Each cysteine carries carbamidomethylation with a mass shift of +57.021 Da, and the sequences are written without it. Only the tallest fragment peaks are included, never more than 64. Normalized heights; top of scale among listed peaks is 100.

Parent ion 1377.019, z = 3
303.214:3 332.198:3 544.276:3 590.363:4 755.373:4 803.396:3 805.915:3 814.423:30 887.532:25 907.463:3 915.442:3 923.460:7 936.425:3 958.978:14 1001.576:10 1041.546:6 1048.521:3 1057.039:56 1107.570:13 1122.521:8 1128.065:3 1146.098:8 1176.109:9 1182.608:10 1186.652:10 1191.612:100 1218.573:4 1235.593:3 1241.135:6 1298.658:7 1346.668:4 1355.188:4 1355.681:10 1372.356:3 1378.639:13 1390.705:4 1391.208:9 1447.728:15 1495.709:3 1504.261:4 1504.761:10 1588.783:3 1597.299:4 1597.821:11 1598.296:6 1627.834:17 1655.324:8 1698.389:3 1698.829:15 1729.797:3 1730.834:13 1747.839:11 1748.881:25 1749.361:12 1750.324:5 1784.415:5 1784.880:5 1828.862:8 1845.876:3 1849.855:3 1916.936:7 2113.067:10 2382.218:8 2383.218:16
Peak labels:
- y_2+, 303.214
- y_5+, 590.363
- y_8+, 887.532
- y_9+, 1001.576
- y_11+, 1186.652
- y_15+, 1627.834
- y_15++, 814.423
- y_16+, 1845.876
- y_16++, 923.460
- y_17+, 1916.936
- y_17++, 958.978
- y_19+, 2113.067
- y_19++, 1057.039
- y_20++, 1107.570
- y_22+, 2382.218
- y_22++, 1191.612
- y_23++, 1241.135
- y_25++, 1355.188
- y_26++, 1390.705
- y_27++, 1447.728
- y_28++, 1504.261
- y_29++, 1597.299
- y_32++, 1748.881
- b_3+, 332.198
- b_9+, 936.425
- b_10+, 1122.521
- b_11+, 1235.593
- b_16+, 1747.839
- y_12-NH3+, 1298.658
- y_15-NH3++, 805.915
- y_16-NH3+, 1828.862
- y_19-NH3++, 1048.521
- y_22-H2O++, 1182.608
- y_25-NH3++, 1346.668
- y_29-NH3++, 1588.783
- b_5-H2O+, 544.276
- b_8-H2O+, 803.396
- b_16-H2O+, 1729.797
- b_16-NH3+, 1730.834
- y_25++ isotope, 1355.681
- y_26++ isotope, 1391.208
- y_28++ isotope, 1504.761
- y_22+ isotope, 2383.218
Leading candidate: LFATEATSDWLNANNVPATPVAW(+31.99)PSQEGQNPSLSSIRK 90%
PTMs: dioxidation on W23 | Elemental formula: C181H278N50O61 | Monoisotopic mass: 4128.0189 Da | Intensity explained: 79% | Cleavages seen: 19 of 37 | Source protein: Carbamoyl-phosphate synthase [ammonia], mitochondrial (Cps1, Q8C196) | Protein's organism: Mus musculus | Neutral mass: 4128.035 Da

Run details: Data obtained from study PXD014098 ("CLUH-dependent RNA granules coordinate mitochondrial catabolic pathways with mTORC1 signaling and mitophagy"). The origin of the sample is Mus musculus. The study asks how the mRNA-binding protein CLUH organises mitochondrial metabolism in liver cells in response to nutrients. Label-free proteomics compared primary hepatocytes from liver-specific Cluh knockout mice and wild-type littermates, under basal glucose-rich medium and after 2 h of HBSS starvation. The peptides result from digestion with trypsin. Instrument: Q Exactive (fragmentation by HCD).